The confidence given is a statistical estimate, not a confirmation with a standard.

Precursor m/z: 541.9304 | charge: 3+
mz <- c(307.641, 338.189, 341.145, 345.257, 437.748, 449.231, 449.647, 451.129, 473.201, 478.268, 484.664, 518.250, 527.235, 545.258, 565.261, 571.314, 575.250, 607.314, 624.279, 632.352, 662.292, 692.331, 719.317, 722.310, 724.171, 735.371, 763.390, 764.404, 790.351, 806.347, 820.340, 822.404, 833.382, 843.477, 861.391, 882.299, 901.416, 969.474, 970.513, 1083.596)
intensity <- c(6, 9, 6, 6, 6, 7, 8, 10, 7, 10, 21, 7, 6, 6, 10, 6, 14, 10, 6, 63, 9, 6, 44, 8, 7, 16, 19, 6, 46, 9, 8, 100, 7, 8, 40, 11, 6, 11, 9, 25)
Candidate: HALPVGGMAAGSGDMPR
Est. probability: 90%
Error: +2.2 ppm
Residues whose order the peaks leave open: H1-G7, S12-R17
Peak assignments: 632.352 b7, 662.292 y6, 719.317 y7, 763.390 b8, 790.351 y8, 861.391 y9

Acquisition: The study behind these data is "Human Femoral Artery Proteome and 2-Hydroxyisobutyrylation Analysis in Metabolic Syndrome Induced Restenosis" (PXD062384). Sample origin: Homo sapiens. Protease: trypsin. Recorded on timsTOF Pro. Fragments with a clear isotope pattern were recalculated as singly charged ions.